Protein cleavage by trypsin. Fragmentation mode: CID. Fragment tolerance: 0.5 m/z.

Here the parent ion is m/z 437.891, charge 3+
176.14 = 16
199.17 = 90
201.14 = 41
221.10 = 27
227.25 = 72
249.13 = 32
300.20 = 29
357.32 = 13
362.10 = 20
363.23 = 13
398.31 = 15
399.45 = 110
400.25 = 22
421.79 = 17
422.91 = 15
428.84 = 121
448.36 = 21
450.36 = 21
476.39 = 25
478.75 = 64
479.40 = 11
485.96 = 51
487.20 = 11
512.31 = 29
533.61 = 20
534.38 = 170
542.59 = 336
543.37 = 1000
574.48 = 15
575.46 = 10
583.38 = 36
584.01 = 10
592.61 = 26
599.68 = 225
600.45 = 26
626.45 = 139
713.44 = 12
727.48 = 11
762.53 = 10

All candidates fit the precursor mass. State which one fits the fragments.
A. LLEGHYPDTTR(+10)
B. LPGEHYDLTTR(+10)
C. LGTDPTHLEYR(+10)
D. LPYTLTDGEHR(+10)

The answer is A, LLEGHYPDTTR(+10).

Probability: 0.99
Annotated peaks:
y9 2+	543.37
y10 2+	599.68
y9-H2O 2+	534.38
a2	199.17
b2	227.25
y8 2+	478.75
y5 2+	300.20
y7 2+	450.36